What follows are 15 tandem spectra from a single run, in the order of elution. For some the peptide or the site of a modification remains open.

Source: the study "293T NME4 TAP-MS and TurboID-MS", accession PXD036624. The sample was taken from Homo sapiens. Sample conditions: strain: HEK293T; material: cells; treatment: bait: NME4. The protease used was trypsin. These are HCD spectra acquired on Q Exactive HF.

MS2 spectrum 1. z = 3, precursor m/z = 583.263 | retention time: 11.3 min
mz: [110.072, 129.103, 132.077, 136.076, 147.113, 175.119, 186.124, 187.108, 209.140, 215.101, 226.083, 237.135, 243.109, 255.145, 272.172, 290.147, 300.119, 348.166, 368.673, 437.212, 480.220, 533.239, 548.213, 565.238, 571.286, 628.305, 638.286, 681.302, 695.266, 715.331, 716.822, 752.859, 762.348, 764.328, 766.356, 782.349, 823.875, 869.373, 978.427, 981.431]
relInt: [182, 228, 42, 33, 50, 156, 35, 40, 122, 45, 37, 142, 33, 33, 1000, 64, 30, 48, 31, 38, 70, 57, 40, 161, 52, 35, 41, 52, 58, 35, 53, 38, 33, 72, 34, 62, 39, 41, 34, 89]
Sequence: HVEASGGSGPGD[Dehydrated]SGPSDPR
ID confidence: very likely
Explained peaks: 110.072 = imm. H, 175.119 = y1+, 209.140 = a2+, 237.135 = b2+, 255.145 = y2-NH3+, 272.172 = y2+, 300.119 = internal PSD, 348.166 = b3-H2O+, 437.212 = b4+, 571.286 = y5+, 628.305 = y6+, 638.286 = b7+, 681.302 = b16++, 715.331 = y7+, 764.328 = b9-H2O+, 782.349 = b9+, 869.373 = y9+

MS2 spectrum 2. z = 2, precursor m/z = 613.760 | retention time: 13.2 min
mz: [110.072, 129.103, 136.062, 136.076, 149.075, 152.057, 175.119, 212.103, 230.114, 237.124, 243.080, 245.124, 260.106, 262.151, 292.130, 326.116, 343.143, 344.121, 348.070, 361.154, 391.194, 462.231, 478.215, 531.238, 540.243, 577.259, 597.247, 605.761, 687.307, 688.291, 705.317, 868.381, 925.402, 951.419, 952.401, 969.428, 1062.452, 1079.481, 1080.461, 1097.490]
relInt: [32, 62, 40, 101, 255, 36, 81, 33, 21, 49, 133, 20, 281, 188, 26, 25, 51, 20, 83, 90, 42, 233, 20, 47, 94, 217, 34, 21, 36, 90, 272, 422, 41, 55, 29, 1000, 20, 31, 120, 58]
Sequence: none found

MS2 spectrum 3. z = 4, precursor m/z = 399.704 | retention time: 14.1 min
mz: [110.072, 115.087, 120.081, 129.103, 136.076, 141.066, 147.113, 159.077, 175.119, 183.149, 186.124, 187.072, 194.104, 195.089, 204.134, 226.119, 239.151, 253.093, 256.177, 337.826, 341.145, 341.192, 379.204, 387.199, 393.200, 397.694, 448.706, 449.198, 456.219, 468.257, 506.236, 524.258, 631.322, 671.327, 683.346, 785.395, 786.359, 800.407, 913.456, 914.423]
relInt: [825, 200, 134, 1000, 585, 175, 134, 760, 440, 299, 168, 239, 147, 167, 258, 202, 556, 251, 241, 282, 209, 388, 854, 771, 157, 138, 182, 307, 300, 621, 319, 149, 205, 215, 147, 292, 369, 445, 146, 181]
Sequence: VRPDYT[Dehydrated]AQNLDHGK
ID confidence: very likely
Explained peaks: 110.072 = imm. H, 129.103 = y1-H2O+, 136.076 = imm. Y, 147.113 = y1+, 186.124 = y2-H2O+, 204.134 = y2+, 226.119 = b4-NH3++, 239.151 = b2-NH3+, 256.177 = b2+, 341.192 = y3+, 393.200 = b7++, 397.694 = y7-NH3++, 456.219 = y4+, 468.257 = b4+, 631.322 = b5+, 683.346 = y6+, 785.395 = b7+, 913.456 = b8+

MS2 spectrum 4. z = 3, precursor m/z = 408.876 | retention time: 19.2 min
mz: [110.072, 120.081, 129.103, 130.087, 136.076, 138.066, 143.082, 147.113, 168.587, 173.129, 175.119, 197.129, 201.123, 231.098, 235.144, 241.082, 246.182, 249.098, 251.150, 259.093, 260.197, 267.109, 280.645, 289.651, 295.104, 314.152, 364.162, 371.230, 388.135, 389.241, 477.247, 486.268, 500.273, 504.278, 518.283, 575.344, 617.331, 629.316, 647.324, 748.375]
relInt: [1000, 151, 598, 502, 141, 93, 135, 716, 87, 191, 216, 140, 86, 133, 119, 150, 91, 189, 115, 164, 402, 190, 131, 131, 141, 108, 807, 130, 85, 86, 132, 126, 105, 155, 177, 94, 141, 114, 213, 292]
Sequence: PEHITEEELK
ID confidence: near certain
Explained peaks: 110.072 = imm. H, 129.103 = y1-H2O+, 130.087 = y1-NH3+, 147.113 = y1+, 231.098 = internal TE, 241.082 = internal EE-H2O, 249.098 = internal EH-H2O, 251.150 = internal HI, 259.093 = internal EE, 260.197 = y2+, 267.109 = internal EH, 280.645 = b5-H2O++, 289.651 = b5++, 364.162 = b3+, 371.230 = y3-H2O+, 388.135 = internal EEE, 389.241 = y3+, 477.247 = b4+, 500.273 = y4-H2O+, 518.283 = y4+, 629.316 = y5-H2O+, 647.324 = y5+, 748.375 = y6+

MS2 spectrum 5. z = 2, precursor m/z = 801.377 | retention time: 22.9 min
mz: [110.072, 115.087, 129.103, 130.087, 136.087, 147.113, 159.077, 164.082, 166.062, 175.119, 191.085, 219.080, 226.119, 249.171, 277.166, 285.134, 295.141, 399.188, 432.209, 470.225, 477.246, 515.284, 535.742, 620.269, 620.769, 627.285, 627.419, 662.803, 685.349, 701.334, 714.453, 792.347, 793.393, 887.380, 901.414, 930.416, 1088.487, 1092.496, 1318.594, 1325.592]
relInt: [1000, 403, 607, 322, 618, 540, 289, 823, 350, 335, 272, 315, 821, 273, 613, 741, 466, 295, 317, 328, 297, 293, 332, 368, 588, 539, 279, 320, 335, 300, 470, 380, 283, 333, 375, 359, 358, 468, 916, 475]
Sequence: [Delta:H(2)C(2)]-HLAEHSPYYEAMK
ID confidence: likely
Explained peaks: 110.072 = imm. H, 129.103 = y1-H2O+, 130.087 = y1-NH3+, 136.087 = a1+, 147.113 = y1+, 164.082 = b1+, 249.171 = a2+, 277.166 = b2+, 477.246 = b4+, 627.285 = b10++, 662.803 = b11++, 701.334 = b6+, 901.414 = y7+, 1325.592 = y11+

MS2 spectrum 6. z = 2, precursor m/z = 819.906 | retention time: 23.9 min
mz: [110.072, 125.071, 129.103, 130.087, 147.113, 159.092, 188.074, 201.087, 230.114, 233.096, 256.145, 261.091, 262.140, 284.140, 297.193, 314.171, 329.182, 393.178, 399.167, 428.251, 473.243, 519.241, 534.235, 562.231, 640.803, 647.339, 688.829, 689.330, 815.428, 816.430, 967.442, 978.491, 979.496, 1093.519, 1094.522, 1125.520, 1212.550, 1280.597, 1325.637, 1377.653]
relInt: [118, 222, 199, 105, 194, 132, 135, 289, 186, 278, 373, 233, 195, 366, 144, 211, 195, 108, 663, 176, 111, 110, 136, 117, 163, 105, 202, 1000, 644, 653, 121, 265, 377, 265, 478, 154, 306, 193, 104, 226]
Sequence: EALLSSAVDHGSD[Dehydrated]EVK
ID confidence: long shot
Other possibilities: EALLSSAVD[Dehydrated]HGSDEVK (long shot); EALLSSAVDHGS[Dehydrated]DEVK (long shot)
The peaks do not settle the modification site.
Explained peaks (best match): 110.072 = imm. H, 129.103 = y1-H2O+, 130.087 = y1-NH3+, 147.113 = y1+, 201.087 = b2+, 314.171 = b3+, 967.442 = y9+, 1125.520 = y11+, 1212.550 = y12+, 1325.637 = y13+

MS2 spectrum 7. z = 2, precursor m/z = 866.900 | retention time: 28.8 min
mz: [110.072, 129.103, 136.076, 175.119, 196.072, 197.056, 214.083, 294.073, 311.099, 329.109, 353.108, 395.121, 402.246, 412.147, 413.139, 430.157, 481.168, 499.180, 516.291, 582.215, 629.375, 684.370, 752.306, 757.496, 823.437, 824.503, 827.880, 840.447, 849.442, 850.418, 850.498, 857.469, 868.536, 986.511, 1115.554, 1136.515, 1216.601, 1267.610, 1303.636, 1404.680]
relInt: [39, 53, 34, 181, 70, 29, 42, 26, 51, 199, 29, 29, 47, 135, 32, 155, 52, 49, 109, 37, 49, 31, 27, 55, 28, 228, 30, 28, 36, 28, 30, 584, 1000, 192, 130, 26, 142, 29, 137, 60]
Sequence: [Acetyl]-NGDTSTEEPMLNVQR
ID confidence: likely
Explained peaks: 175.119 = y1+, 196.072 = b2-H2O+, 197.056 = b2-NH3+, 214.083 = b2+, 311.099 = b3-H2O+, 329.109 = b3+, 402.246 = y3+, 412.147 = b4-H2O+, 430.157 = b4+, 499.180 = b5-H2O+, 516.291 = y4+, 629.375 = y5+, 840.447 = y7-NH3+, 857.469 = y7+, 986.511 = y8+, 1115.554 = y9+, 1216.601 = y10+, 1303.636 = y11+, 1404.680 = y12+

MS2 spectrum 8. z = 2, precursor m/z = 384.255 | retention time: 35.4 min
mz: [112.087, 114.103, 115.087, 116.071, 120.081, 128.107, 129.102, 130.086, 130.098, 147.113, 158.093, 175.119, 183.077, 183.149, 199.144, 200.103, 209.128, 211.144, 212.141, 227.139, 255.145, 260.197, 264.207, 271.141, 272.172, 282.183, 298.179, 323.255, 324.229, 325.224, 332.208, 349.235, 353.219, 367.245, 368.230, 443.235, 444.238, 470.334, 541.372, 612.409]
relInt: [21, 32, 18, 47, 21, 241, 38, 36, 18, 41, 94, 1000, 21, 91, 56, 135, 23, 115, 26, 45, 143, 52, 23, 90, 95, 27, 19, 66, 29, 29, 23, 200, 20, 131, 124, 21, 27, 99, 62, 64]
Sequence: [Acetyl]-LAAPLLK
ID confidence: very likely
Explained peaks: 128.107 = a1+, 129.102 = y1-H2O+, 130.086 = y1-NH3+, 147.113 = y1+, 199.144 = a2+, 209.128 = b2-H2O+, 227.139 = b2+, 260.197 = y2+, 282.183 = internal APL, 298.179 = b3+, 324.229 = internal PLL, 353.219 = internal AAPL, 470.334 = y4+, 541.372 = y5+, 612.409 = y6+

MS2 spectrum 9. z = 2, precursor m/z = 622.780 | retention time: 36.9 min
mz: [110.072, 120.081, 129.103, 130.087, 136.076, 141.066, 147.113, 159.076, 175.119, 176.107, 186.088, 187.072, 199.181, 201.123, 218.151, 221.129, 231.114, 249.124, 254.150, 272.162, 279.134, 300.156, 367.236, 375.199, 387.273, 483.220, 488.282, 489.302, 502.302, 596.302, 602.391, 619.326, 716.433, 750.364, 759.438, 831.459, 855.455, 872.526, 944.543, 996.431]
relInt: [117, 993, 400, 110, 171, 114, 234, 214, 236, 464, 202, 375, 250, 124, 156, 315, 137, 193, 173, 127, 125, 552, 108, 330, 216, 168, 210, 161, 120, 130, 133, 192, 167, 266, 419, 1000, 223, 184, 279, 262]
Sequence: FTN[Deamidated]MMMIGGNK
ID confidence: very likely
Explained peaks: 120.081 = imm. F, 129.103 = y1-H2O+, 130.087 = y1-NH3+, 147.113 = y1+, 221.129 = a2+, 231.114 = b2-H2O+, 249.124 = b2+, 375.199 = y4+, 488.282 = y5+, 619.326 = y6+, 750.364 = y7+, 996.431 = y9+

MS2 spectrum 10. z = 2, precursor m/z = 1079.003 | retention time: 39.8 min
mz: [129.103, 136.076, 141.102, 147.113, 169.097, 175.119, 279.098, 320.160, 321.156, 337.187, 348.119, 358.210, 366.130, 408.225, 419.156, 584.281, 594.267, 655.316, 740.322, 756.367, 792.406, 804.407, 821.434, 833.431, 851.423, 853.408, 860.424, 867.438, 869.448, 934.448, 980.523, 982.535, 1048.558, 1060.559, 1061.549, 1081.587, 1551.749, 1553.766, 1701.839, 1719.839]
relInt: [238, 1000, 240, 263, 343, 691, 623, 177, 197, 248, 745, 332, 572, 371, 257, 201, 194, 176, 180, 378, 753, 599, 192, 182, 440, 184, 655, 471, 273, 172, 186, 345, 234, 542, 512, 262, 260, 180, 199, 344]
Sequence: ADGFPEMPHSPAQTERMQK
ID confidence: long shot
Other possibilities: RMPSQPLTDSMEDFYPNK picked at isotope +1 (long shot)
The fragments do not clearly separate these candidates.
Explained peaks (best match): 129.103 = y1-H2O+, 147.113 = y1+, 792.406 = y6+

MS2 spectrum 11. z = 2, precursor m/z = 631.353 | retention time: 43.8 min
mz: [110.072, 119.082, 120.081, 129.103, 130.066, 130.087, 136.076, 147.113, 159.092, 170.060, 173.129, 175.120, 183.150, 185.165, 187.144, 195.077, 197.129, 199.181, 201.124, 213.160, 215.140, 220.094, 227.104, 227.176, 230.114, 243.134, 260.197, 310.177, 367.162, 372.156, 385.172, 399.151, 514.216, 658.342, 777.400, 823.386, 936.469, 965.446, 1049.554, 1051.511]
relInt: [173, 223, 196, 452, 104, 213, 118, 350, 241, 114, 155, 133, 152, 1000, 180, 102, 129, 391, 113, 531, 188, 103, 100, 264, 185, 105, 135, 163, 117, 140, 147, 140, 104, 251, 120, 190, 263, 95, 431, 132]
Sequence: IVLLD[Dehydrated]SSLEYK
ID confidence: toss-up
Other possibilities: IVLLDS[Dehydrated]SLEYK (long shot); IVLLDSS[Dehydrated]LEYK (long shot); IVLLDSSLE[Dehydrated]YK (long shot)
The peaks do not settle the modification site.
Explained peaks (best match): 129.103 = y1-H2O+, 130.087 = y1-NH3+, 136.076 = imm. Y, 147.113 = y1+, 185.165 = a2+, 213.160 = b2+, 310.177 = y2+, 385.172 = internal LD[Dehydrated]SS, 823.386 = y7+, 936.469 = y8+, 1049.554 = y9+

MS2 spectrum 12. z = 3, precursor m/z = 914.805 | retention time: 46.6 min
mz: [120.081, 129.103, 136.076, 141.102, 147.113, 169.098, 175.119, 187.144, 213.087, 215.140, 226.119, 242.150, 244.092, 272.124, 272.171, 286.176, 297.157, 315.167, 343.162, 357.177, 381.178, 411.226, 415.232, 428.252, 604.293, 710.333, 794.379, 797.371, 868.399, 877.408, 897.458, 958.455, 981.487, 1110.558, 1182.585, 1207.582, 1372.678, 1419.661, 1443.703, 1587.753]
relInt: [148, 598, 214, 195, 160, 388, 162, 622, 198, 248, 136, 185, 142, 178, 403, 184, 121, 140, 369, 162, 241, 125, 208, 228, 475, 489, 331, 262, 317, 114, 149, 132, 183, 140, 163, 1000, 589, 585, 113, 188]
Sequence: ALFAQVQRGALPAPDPELAAEMYQR
ID confidence: very likely
Explained peaks: 120.081 = imm. F, 136.076 = imm. Y, 175.119 = y1+, 242.150 = internal GAL, 272.124 = internal AAE, 381.178 = internal PAPD, 411.226 = internal PELA, 604.293 = y10++, 710.333 = y12++, 794.379 = y14++, 797.371 = y6+, 868.399 = y7+, 981.487 = y8+, 1207.582 = y10+, 1419.661 = y12+, 1587.753 = y14+

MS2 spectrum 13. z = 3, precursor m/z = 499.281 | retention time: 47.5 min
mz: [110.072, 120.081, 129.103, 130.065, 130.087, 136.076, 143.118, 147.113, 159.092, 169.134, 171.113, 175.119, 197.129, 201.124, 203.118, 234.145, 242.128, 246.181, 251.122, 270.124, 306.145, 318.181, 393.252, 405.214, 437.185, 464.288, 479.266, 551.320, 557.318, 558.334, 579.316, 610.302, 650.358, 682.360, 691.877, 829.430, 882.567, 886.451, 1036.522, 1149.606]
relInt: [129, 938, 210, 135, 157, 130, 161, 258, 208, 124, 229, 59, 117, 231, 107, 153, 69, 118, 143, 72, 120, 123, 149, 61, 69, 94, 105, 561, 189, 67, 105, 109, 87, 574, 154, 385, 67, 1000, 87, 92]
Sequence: unidentified

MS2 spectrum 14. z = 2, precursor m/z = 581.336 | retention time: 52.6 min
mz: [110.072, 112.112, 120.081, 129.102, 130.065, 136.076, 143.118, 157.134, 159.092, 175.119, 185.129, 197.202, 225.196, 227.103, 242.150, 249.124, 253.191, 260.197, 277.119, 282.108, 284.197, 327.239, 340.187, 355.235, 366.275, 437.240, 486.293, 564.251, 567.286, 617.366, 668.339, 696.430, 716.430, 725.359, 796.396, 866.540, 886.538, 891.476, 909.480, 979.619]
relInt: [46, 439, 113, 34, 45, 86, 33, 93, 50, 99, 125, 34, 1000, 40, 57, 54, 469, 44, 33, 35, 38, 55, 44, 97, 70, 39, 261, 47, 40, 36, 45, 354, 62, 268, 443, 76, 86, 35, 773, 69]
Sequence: [Delta:H(2)C(2)]-LIIAGTSAYAR
ID confidence: likely
Explained peaks: 112.112 = a1+, 136.076 = imm. Y, 157.134 = internal IA-CO, 175.119 = y1+, 185.129 = internal IA, 225.196 = a2+, 242.150 = internal IAG, 253.191 = b2+, 355.235 = internal IIAG, 366.275 = b3+, 567.286 = y5+, 668.339 = y6+, 725.359 = y7+, 796.396 = y8+, 891.476 = y9-H2O+, 909.480 = y9+

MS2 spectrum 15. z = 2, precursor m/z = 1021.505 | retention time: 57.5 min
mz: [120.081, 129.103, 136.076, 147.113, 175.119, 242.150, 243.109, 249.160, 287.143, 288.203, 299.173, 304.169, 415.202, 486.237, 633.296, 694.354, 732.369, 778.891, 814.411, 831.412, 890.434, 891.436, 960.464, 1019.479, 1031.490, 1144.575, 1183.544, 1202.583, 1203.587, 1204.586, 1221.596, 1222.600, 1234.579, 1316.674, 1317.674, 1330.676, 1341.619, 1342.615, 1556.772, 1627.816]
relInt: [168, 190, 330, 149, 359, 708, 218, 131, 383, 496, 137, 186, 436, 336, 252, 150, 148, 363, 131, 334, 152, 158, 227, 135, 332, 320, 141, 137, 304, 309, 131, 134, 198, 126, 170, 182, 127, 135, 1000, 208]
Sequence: [Delta:H(2)C(2)]-M[Oxidation]LQAPESVLAEHYQDLR
ID confidence: very likely
Explained peaks: 136.076 = imm. Y, 175.119 = y1+, 242.150 = internal LQ, 287.143 = b2+, 288.203 = y2+, 415.202 = b3+, 486.237 = b4+, 694.354 = y5+, 778.891 = y13++, 814.411 = y14++, 831.412 = y6+, 960.464 = y7+, 1031.490 = y8+, 1144.575 = y9+, 1330.676 = y11+, 1556.772 = y13+, 1627.816 = y14+